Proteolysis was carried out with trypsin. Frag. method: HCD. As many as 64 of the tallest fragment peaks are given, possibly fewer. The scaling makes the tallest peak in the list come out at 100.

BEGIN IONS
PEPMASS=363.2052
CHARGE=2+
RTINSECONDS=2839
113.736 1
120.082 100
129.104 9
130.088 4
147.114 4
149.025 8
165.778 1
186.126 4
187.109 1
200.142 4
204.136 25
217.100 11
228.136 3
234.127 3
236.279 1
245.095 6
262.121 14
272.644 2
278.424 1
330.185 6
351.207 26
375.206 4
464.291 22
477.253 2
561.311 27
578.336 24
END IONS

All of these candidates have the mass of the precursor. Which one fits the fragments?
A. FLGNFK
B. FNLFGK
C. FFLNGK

It is B, FNLFGK. Match counts for b and y ions: 2 for A, 7 for B and 3 for C.

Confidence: 99%
Peaks accounted for:
120.082	immonium F
129.104	y(1)-H2O
130.088	y(1)-NH3
147.114	y(1)
186.126	y(2)-H2O
187.109	y(2)-NH3
200.142	int. NL-CO
204.136	y(2)
228.136	int. NL
234.127	a(2)
245.095	b(2)-NH3
262.121	b(2)
351.207	y(3)
375.206	b(3)
464.291	y(4)
561.311	y(5)-NH3
578.336	y(5)